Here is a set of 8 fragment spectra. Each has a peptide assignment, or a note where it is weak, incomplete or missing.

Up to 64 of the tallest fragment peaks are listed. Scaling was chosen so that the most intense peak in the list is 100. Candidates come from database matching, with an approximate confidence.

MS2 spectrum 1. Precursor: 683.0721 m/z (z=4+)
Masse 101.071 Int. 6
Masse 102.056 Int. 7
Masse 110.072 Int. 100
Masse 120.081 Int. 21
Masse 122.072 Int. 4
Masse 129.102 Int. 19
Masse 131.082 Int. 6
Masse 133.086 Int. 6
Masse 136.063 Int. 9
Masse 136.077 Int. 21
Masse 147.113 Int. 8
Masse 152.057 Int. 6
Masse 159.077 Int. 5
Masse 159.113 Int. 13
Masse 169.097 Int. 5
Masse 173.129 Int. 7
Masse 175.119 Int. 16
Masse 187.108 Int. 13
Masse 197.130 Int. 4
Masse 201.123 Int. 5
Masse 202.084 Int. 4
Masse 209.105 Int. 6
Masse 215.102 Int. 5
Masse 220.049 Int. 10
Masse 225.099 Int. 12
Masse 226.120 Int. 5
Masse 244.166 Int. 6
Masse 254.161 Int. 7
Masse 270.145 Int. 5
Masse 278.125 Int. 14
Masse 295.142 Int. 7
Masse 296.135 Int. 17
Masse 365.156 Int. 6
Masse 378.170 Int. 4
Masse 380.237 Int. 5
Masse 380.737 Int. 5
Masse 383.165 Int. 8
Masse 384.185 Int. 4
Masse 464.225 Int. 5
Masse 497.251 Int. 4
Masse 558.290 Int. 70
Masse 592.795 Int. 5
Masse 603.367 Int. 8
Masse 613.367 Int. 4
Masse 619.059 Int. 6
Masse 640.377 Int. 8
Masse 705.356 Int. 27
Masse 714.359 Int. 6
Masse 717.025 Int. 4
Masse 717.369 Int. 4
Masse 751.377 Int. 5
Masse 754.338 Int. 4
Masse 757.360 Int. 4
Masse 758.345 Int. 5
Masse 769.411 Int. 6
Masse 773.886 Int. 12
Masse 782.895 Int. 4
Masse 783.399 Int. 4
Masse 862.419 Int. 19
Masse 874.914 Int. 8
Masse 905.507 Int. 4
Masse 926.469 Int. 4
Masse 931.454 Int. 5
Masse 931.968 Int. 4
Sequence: SAHSVSSLLS[Phospho]DHPQSPRPGQFSGGGR selected as M+1
Probability: 0.90
Identified fragments:
101.071,imm Q
110.072,imm H
120.081,imm F
131.082,a2+
159.077,b2+
159.113,internal-SV-CO
169.097,internal-SV-H2O
173.129,internal-SL-CO
175.119,y1+
187.108,internal-SV
201.123,internal-SL
202.084,internal-SGG
209.105,internal-AH
225.099,internal-HS
226.120,internal-PQ
254.161,internal-PR
278.125,b3-H2O+
296.135,b3+
365.156,b4-H2O+
383.165,b4+
464.225,b5-H2O+
558.290,y11++
592.795,y12-H2O++
705.356,y14-H2O++
714.359,y14++
751.377,b8-H2O+
773.886,y15-H2O++
782.895,y15++
783.399,y15++ isotope
862.419,y9+
874.914,y17-H3PO4++
931.454,y18-H3PO4++

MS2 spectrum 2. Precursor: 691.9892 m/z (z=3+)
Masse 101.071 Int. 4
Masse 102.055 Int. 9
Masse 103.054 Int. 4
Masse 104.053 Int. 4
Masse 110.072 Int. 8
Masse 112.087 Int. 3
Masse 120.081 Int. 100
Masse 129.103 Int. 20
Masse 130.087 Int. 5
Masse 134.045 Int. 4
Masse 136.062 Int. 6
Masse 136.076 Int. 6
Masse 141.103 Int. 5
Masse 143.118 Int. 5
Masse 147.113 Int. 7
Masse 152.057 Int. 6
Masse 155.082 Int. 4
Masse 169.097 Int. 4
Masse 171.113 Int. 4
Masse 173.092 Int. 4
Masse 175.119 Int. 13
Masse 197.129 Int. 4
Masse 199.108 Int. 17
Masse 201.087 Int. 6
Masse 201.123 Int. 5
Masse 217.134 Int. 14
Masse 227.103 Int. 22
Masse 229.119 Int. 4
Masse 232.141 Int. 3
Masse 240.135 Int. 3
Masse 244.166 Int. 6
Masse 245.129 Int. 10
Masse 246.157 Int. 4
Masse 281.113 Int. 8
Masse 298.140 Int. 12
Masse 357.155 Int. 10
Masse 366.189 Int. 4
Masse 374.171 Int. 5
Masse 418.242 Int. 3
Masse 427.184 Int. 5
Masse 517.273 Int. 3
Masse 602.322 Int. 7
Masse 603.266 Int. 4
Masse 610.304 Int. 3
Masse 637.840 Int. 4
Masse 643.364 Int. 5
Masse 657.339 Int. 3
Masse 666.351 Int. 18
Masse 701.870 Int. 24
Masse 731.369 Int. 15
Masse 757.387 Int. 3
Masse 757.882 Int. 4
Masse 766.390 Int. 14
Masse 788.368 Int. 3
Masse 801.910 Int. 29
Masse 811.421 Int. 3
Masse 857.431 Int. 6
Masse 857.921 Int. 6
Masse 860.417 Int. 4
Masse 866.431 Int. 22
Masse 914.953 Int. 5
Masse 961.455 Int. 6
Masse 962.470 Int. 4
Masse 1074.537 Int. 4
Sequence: QGS[Phospho]FDTLGILTEPTDRDK selected as M+1
Probability: 0.55
Other possibilities: QGSFDT[Phospho]LGILTEPTDRDK selected as M+1 (confidence 0.30)
The peaks do not settle the modification site.
Identified fragments for the first candidate:
101.071,a1+
102.055,imm E
112.087,imm R-NH3
120.081,imm F
129.103,y1-H2O+
130.087,y1-NH3+
147.113,y1+
366.189,y6++
418.242,y3+
731.369,y6+
788.368,b8-H3PO4+
857.431,b16-H3PO4++
860.417,y7+
961.455,y8+
1074.537,y9+

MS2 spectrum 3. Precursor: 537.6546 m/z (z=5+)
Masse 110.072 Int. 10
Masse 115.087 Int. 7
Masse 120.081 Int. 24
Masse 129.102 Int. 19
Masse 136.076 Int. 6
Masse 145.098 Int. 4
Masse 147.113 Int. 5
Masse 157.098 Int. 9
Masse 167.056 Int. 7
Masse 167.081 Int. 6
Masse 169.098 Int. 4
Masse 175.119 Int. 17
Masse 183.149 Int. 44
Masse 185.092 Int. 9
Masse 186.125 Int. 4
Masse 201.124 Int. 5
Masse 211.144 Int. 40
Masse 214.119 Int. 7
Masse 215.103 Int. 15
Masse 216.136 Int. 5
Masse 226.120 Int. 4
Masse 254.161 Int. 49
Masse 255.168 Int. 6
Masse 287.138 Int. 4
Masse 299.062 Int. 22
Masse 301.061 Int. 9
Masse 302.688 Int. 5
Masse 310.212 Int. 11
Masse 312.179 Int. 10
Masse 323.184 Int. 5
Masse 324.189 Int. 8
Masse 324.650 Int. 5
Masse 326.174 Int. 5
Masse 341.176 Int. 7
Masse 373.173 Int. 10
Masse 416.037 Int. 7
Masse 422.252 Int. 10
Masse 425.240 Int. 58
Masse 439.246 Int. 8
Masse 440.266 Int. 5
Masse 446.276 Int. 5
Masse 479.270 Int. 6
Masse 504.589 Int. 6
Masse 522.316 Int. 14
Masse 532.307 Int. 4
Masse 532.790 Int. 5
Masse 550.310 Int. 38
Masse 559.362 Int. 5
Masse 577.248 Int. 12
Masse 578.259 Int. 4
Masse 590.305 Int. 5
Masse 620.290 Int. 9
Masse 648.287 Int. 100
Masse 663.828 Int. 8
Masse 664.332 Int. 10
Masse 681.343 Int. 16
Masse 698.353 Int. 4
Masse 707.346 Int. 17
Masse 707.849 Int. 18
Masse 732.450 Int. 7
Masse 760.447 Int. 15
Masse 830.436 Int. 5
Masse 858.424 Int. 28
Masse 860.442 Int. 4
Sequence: no confident match

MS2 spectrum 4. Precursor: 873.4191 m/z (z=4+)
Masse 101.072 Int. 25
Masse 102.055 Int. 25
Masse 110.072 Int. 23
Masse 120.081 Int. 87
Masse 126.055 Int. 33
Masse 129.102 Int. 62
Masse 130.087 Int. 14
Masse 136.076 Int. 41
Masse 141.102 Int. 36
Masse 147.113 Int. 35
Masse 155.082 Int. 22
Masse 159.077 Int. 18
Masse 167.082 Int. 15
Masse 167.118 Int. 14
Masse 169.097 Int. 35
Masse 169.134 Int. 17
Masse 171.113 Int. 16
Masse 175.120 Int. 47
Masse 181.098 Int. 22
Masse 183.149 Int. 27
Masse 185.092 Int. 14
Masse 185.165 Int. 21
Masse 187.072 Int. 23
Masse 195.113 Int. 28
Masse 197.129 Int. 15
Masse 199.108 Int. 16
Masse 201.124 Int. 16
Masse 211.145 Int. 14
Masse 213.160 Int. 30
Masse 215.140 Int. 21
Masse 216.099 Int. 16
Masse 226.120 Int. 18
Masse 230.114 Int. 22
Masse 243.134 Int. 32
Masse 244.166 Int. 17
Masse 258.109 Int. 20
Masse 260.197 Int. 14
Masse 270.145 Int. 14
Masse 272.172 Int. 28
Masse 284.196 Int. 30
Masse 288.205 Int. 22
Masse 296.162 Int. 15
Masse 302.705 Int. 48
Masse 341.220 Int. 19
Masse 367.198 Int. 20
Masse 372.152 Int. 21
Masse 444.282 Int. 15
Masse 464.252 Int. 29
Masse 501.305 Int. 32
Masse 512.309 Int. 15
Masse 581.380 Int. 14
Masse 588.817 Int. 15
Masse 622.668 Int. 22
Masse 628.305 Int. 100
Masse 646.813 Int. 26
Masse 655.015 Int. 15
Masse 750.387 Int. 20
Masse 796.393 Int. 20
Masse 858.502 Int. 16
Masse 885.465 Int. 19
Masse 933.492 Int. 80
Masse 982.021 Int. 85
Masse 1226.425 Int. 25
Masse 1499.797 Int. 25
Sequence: SGSGT[Phospho]PDTTSDASVLAPPPTAPWAGTETQKGPSLK selected as M+1
Probability: 0.45
Other possibilities: S[Phospho]GSGTPDTTSDASVLAPPPTAPWAGTETQKGPSLK selected as M+1 (confidence 0.15); SGS[Phospho]GTPDTTSDASVLAPPPTAPWAGTETQKGPSLK selected as M+1 (confidence 0.10); SGSGTPDTTS[Phospho]DASVLAPPPTAPWAGTETQKGPSLK selected as M+1 (confidence 0.05)
The peaks do not settle the modification site.
Identified fragments for the first candidate:
101.072,imm Q
102.055,imm E
129.102,y1-H2O+
130.087,y1-NH3+
147.113,y1+
230.114,internal-AGT
260.197,y2+
270.145,internal-PTA
284.196,internal-VLA
296.162,internal-PPT
367.198,internal-PPTA
372.152,b5-H3PO4+
444.282,y4+
464.252,internal-PPPTA
501.305,y5+
622.668,y18+++
655.015,y19+++
750.387,y14++
858.502,y8+
933.492,y18++
982.021,y19++
1226.425,b13-H2O+
1499.797,y14+

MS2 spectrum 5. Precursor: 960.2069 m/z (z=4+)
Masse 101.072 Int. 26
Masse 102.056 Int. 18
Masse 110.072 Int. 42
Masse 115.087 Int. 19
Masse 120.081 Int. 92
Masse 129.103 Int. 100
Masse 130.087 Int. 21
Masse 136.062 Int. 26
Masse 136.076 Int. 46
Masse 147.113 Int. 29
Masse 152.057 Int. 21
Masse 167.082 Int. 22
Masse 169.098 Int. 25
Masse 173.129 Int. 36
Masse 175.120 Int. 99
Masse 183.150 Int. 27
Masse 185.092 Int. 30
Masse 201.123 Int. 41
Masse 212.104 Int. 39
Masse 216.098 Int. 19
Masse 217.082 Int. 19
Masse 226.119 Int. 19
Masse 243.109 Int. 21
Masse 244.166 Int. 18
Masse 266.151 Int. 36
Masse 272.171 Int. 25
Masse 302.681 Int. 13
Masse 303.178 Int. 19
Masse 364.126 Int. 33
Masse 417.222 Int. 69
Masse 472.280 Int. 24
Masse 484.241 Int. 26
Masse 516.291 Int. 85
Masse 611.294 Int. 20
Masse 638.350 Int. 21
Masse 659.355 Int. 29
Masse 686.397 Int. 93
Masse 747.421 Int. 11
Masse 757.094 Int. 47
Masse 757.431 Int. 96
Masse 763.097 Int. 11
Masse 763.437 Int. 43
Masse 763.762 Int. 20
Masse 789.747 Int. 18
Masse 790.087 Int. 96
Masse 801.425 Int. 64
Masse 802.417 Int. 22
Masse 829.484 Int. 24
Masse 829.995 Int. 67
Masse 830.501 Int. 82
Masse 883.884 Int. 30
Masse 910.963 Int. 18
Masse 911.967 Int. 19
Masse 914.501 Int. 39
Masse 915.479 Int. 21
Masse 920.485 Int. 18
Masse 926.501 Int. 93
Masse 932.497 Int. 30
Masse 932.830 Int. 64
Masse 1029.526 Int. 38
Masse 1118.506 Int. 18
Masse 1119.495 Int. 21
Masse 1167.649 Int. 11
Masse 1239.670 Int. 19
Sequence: TDEPRKSQGFNQS[Phospho]PNPLSADLTTNQDLDGIVNQR selected as M+2
Probability: 0.70
Other possibilities: TDEPRKS[Phospho]QGFNQSPNPLSADLTTNQDLDGIVNQR selected as M+2 (confidence 0.15)
The peaks do not settle the modification site.
Identified fragments for the first candidate:
101.072,imm Q
102.056,imm E
120.081,imm F
175.120,y1+
217.082,b2+
303.178,y2+
417.222,y3+
484.241,internal-PLSAD
516.291,y4+
686.397,y6+
801.425,y7+
883.884,b15++
914.501,y8+
1029.526,y9+

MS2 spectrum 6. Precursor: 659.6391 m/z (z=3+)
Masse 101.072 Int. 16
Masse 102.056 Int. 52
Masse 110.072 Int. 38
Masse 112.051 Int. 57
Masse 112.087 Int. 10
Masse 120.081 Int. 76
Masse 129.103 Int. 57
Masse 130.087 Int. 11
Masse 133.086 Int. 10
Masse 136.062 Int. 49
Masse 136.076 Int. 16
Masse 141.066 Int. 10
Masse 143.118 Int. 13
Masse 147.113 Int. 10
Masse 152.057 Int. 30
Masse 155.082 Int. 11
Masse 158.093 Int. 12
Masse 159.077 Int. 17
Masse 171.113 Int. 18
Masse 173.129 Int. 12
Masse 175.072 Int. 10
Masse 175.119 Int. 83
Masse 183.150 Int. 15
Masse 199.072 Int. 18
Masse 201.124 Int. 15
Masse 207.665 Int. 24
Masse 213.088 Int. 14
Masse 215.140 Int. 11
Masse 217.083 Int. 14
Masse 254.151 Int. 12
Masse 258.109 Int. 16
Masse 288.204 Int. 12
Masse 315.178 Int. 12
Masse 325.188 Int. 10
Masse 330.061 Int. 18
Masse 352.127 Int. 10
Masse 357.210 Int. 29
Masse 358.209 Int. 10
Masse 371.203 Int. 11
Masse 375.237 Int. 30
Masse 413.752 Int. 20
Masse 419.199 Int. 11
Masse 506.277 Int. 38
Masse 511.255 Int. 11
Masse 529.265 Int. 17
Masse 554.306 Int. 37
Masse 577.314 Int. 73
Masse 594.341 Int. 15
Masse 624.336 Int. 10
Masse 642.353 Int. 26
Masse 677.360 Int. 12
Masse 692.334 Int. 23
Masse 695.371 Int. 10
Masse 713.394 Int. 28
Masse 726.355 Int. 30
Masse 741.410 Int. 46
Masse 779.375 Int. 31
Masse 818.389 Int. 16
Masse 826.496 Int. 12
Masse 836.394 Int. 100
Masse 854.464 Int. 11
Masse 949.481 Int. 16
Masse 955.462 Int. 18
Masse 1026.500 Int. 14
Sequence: SSTLS[Phospho]ALASELGSDAMSIR selected as M+1
Probability: 0.55
Other possibilities: SST[Phospho]LSALASELGSDAMSIR selected as M+1 (confidence 0.25); SSTLSALAS[Phospho]ELGSDAMSIR selected as M+1 (confidence 0.05); SS[Phospho]TLSALASELGSDAMSIR selected as M+1 (confidence 0.05)
The peaks do not settle the modification site.
Identified fragments for the first candidate:
102.056,imm E
112.087,imm R-NH3
158.093,y1-NH3+
175.072,b2+
175.119,y1+
258.109,b3-H2O+
288.204,y2+
352.127,internal-LS[Phospho]A
358.209,y3-NH3+
375.237,y3+
506.277,y4+
529.265,b6-H3PO4+
577.314,y5+
642.353,b7-H3PO4+
779.375,y7+
818.389,y8-H2O+
836.394,y8+
949.481,y9+

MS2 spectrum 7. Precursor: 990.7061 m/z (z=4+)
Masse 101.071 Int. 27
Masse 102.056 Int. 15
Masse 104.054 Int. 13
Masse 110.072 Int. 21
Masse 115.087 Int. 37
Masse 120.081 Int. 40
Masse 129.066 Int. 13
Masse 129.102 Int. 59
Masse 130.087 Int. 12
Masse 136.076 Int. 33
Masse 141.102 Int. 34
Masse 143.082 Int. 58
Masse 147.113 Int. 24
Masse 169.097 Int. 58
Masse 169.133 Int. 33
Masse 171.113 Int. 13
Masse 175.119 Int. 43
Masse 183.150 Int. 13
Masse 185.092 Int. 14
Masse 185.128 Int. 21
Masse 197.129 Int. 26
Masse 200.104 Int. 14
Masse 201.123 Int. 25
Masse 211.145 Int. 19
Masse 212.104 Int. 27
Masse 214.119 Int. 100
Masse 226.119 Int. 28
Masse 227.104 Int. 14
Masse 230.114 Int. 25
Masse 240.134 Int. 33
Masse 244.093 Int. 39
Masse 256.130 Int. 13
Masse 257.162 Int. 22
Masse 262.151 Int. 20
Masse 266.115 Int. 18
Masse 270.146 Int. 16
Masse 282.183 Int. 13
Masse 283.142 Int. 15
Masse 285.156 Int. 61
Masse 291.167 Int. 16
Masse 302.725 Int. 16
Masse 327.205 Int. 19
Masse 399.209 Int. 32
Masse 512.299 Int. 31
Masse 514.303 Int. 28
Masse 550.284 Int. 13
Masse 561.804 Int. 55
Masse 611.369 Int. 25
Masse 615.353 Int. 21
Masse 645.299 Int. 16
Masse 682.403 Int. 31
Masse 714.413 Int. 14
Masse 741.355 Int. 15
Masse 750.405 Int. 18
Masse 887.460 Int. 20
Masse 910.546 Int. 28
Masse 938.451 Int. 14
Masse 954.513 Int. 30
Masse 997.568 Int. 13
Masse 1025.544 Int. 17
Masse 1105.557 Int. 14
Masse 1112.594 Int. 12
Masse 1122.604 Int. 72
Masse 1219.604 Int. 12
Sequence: AAAALSS[Phospho]LDSNREDESSAQVDQDAVQNAFHSLSTAGSK selected as M+2
Probability: 0.25
Other possibilities: AAAALS[Phospho]SLDSNREDESSAQVDQDAVQNAFHSLSTAGSK selected as M+2 (confidence 0.20); AAAALSSLDS[Phospho]NREDESSAQVDQDAVQNAFHSLSTAGSK selected as M+2 (confidence 0.15); AAAALSSLDSNREDES[Phospho]SAQVDQDAVQNAFHSLSTAGSK selected as M+2 (confidence 0.15)
The peaks do not settle the modification site.
Identified fragments for the first candidate:
101.071,imm Q
102.056,imm E
110.072,imm H
115.087,a2+
120.081,imm F
129.102,y1-H2O+
130.087,y1-NH3+
143.082,b2+
147.113,y1+
212.104,internal-TAG-H2O
214.119,b3+
230.114,internal-TAG
257.162,a4+
285.156,b4+
291.167,y3+
327.205,internal-AAAL
550.284,y6+
750.405,y8+
887.460,y9+
938.451,y18++
1105.557,y11+
1219.604,y12+

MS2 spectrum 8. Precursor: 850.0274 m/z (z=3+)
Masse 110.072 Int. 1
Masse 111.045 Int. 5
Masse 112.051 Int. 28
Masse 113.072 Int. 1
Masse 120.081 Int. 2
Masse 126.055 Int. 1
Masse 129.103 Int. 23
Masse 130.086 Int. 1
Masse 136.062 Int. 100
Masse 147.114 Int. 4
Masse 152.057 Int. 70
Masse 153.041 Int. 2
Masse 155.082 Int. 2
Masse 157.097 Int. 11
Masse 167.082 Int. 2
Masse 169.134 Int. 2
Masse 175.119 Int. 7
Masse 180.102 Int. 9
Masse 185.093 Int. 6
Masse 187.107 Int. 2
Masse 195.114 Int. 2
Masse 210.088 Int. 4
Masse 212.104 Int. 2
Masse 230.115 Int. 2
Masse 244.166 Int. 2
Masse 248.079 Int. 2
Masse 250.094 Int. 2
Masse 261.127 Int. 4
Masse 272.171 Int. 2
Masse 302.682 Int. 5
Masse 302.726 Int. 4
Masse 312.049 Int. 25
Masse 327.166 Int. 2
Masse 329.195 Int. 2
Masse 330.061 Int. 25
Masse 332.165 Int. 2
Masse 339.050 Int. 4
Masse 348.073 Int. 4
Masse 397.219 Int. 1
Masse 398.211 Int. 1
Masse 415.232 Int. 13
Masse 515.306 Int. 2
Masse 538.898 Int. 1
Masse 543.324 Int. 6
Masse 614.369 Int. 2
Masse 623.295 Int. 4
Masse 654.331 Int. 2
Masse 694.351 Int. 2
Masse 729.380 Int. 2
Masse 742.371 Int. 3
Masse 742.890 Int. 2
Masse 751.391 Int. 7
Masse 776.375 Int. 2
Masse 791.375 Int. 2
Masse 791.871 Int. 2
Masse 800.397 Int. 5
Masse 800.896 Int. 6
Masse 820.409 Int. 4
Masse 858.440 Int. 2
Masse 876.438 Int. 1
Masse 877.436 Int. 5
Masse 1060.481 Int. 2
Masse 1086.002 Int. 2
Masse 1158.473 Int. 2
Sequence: KLMAAT[Phospho]QEESDEEM[Oxidation]EDAKPNGK selected as M+1
Probability: 0.80
Other possibilities: KLM[Oxidation]AATQEES[Phospho]DEEMEDAKPNGK selected as M+1 (confidence 0.05)
The peaks do not settle the modification site.
Identified fragments for the first candidate:
129.103,y1-H2O+
130.086,y1-NH3+
147.114,y1+
187.107,y2-NH3+
272.171,y5++
398.211,y4-NH3+
415.232,y4+
515.306,b5+
543.324,y5+
614.369,y6+
729.380,y7+
858.440,y8+

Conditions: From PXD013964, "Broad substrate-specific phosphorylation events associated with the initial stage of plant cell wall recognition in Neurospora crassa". Sample organism: Neurospora crassa. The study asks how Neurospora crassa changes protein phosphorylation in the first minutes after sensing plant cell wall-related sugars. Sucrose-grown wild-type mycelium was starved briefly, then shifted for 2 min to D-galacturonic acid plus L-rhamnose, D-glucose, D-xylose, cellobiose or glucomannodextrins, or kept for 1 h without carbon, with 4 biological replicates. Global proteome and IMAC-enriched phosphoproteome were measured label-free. The digestion used trypsin. Data acquired on Q Exactive.